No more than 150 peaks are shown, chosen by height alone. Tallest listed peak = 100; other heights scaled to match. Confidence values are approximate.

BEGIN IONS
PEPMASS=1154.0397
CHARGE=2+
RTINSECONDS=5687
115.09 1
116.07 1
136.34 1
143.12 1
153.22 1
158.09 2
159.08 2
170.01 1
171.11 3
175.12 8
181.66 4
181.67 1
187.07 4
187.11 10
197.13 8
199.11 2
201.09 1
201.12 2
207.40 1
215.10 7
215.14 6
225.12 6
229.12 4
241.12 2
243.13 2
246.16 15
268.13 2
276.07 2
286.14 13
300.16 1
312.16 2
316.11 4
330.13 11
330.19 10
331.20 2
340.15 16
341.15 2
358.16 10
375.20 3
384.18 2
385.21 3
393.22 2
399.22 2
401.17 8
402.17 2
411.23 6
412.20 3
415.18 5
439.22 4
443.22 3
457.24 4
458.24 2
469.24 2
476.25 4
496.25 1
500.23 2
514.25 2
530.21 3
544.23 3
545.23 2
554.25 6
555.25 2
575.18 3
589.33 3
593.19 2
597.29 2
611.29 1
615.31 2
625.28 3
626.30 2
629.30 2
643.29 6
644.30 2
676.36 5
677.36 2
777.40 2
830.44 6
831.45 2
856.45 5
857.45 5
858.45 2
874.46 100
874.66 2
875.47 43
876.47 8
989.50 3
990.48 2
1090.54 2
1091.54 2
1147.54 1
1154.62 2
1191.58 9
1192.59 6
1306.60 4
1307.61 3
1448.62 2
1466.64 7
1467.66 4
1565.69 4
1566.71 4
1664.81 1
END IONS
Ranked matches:
1. ELDVDAVVC(+57.02)DTTDPTSLTEAR, firm
Formula: C94H155N25O40S | Calculated mass: 2306.0584 Da | Precursor error: +2.8 ppm | Cleavages seen: 17 of 20 | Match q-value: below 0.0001 | Source protein: Putative oxidoreductase Rv1856c (Rv1856c, P9WGQ1) | Organism: Mycobacterium tuberculosis | Observed mass: 2306.065 Da | Order taken from the database: E1-L2, V4-A6
Ion assignments: internal AV-CO = 143.12 | y1-NH3 = 158.09 | internal DA-CO = 159.08 | internal AV = 171.11 | y1 = 175.12 | internal DA = 187.07 | internal DV-CO = 187.11 | internal PT = 199.11 | internal EA = 201.09 | internal SL = 201.12 | internal DV = 215.10 | a2 = 215.14 | b2-H2O = 225.12 | internal LD = 229.12 | b2 = 243.13 | y2 = 246.16 | internal C(+57.02)D = 276.07 | internal VDA = 286.14 | internal DVD = 330.13 | b3-H2O = 340.15 | b3-H2O M+1 = 341.15 | b3 = 358.16 | y3 = 375.20 | internal VDAV = 385.21 | internal PTSL = 399.22 | internal DVDA = 401.17 | internal DVDA M+1 = 402.17 | internal TTDP = 415.18 | b4-H2O = 439.22 | internal LDVD = 443.22 | y4 = 476.25 | b5-H2O = 554.25 | b5-H2O M+1 = 555.25 | y5 = 589.33 | b6-H2O = 625.28 | b6 = 643.29 | b6 M+1 = 644.30 | y6 = 676.36 | y6 M+1 = 677.36 | y7 = 777.40 | y8-H2O = 856.45 | y8-NH3 = 857.45 | y8-NH3 M+1 = 858.45 | y8 = 874.46 | y8 M+1 = 875.47 | y8 M+2 = 876.47 | y9 = 989.50 | y10 = 1090.54 | y10 M+1 = 1091.54 | y11 = 1191.58 | y11 M+1 = 1192.59 | y12 = 1306.60 | y12 M+1 = 1307.61 | y13-H2O = 1448.62 | y13 = 1466.64 | y13 M+1 = 1467.66 | y14 = 1565.69

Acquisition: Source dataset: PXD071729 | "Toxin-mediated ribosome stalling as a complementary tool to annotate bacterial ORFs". The sample originates from Mycobacterium tuberculosis H37Rv. Protein digestion was performed with trypsin. Note that the instrument was Orbitrap Eclipse.